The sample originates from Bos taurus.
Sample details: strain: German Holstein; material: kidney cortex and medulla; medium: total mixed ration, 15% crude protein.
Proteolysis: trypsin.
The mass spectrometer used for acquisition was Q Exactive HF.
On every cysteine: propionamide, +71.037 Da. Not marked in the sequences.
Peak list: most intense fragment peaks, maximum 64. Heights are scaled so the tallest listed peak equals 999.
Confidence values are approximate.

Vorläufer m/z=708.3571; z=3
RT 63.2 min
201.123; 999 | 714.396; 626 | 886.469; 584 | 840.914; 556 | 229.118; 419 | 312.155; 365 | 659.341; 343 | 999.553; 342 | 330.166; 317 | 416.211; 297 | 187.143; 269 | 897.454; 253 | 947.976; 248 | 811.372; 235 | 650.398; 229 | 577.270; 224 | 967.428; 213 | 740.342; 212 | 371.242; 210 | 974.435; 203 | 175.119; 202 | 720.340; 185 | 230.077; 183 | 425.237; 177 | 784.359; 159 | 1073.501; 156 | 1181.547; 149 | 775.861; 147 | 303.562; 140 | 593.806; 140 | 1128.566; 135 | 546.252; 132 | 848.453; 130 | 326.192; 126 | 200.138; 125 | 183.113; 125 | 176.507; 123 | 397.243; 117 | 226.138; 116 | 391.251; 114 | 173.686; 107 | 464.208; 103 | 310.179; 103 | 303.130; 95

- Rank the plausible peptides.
  DLTILQCHGELDPM[Oxidation]VPVR
Confidence in the match: 0.99

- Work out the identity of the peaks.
  * 175.119 = y_1
* 371.242 = y_3
* 714.396 = y_6
* 1128.566 = y_10
* 720.340 = y_12 2+
* 784.359 = y_13 2+
* 840.914 = y_14 2+
* 897.454 = y_15 2+
* 947.976 = y_16 2+
* 229.118 = b_2
* 330.166 = b_3
* 1181.547 = b_10
* 650.398 = y_6-CH4SO
* 775.861 = y_13-NH3 2+
* 312.155 = b_3-H2O
* 425.237 = b_4-H2O
* 201.123 = a_2

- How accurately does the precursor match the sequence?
  Against the calculated m/z of 708.3590, the error is -2.6 ppm.

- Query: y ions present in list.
  y1, y3, y6, y10, y12, y13, y14, y15 and y16.

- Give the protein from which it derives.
  palmitoyl-protein hydrolase (LYPLA2, A0AAA9S0E0), residues 212 to 229.